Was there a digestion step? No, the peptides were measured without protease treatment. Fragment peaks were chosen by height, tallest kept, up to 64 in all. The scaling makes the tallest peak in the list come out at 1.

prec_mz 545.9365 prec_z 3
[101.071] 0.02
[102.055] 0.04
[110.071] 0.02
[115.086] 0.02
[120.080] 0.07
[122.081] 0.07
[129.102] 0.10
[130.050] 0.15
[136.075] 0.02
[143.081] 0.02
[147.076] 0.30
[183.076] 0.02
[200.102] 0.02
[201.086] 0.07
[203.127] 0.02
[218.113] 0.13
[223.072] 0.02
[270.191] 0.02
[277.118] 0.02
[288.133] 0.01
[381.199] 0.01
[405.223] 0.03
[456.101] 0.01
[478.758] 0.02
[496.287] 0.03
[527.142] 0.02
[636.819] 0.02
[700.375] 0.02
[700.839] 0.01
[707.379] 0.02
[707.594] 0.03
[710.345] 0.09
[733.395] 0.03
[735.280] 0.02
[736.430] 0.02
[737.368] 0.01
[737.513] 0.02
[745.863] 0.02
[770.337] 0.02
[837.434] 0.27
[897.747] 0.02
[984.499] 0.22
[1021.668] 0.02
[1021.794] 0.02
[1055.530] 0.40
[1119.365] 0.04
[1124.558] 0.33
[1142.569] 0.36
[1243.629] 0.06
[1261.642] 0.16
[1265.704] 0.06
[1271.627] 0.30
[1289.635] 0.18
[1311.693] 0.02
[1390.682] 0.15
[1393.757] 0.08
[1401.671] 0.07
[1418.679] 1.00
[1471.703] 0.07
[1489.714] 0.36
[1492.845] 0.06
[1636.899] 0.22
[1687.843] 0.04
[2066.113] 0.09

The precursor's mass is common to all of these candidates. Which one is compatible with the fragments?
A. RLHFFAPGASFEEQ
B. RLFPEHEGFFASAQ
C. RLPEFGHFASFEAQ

Option C. Count the b and y ions that match: 3 for A, 5 for B and 12 for C.

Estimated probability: 99%
Assigned peaks: 147.08 (y1), 218.11 (y2), 270.19 (b2), 496.29 (b4), 700.38 (b6), 837.43 (b7), 984.50 (b8), 1055.53 (b9), 1142.57 (b10), 1289.64 (b11), 1418.68 (b12), 1489.71 (b13), 130.05 (y1-17), 200.10 (y2-18), 201.09 (y2-17), 1124.56 (b10-18), 1271.63 (b11-18), 700.84 (b12-18^2), 1471.70 (b13-18), 1261.64 (a11), 1390.68 (a12), 277.12 (internal EF), 101.07 (immonium Q), 102.06 (immonium E), 110.07 (immonium H), 120.08 (immonium F)